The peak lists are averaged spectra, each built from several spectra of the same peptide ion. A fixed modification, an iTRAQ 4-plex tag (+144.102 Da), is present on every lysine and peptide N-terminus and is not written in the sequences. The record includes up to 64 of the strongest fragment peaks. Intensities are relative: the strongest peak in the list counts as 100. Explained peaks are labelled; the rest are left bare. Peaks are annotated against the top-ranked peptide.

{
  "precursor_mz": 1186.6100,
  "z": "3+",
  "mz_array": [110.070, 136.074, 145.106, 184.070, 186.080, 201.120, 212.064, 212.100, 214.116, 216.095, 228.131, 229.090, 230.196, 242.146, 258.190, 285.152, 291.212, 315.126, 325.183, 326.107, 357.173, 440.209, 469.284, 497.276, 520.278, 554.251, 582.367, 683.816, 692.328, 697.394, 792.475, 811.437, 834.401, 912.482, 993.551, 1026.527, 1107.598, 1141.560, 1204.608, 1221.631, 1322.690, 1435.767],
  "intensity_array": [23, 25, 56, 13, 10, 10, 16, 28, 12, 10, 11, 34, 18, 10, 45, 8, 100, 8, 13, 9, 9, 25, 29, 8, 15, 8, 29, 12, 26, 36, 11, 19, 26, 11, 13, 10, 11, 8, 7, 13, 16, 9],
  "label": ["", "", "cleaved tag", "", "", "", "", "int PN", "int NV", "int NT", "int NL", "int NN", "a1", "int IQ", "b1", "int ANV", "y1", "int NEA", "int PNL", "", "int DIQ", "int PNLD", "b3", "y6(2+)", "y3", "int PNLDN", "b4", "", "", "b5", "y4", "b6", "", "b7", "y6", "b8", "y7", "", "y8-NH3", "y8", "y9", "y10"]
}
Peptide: LPNLDNTNNNEANVVDIQLTNNSNKNDK [99%]
Elemental formula: C139[13C]9H245N44[15N]3O54
Share of listed intensity explained: 78%
Stretches of unproven order: P2-N3, N9-Q18, S23-N24, N26-D27

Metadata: The sample is from Plasmodium falciparum. Fragmentation by HCD.